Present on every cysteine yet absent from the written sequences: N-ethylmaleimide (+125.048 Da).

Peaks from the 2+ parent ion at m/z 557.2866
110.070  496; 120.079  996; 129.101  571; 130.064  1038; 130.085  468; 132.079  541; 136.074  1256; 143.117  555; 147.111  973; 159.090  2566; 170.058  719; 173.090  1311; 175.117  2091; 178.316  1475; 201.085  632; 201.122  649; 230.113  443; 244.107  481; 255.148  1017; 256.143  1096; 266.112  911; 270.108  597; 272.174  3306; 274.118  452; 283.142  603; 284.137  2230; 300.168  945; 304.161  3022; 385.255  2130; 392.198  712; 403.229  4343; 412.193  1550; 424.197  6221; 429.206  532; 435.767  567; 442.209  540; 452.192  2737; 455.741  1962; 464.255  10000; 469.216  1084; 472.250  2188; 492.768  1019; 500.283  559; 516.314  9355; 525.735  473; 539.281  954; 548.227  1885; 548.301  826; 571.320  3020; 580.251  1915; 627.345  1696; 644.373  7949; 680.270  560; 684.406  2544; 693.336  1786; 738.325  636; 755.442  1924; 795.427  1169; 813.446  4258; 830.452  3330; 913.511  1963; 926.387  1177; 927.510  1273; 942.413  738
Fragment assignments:
y1: 175.117
y2: 304.161
y3: 403.229
y4: 516.314
y5: 644.373
y6: 830.452
y7: 927.510
y7++: 464.255
y8++: 492.768
y5-NH3: 627.345
y7-NH3++: 455.741
b3-H2O: 266.112
b4-H2O: 452.192
b5-H2O: 580.251
b6-H2O: 693.336
internal-PW-CO: 256.143
internal-PW: 284.137
internal-GPWQ: 469.216
W immonium: 159.090
First choice: EGPWQLVER
Assignment confidence: near certain, 99%
Close rivals: -
Theoretical neutral mass: 1112.5615 Da
Error: -2.5 ppm
Share of listed intensity explained: 52%
Measured neutral mass: 1112.559 Da

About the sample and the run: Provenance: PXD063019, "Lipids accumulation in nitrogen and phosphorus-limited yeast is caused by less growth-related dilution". Species listed for the study: Yarrowia lipolytica and Rhodotorula toruloides. The proteins underwent trypsin digestion. Spectra were acquired by HCD fragmentation.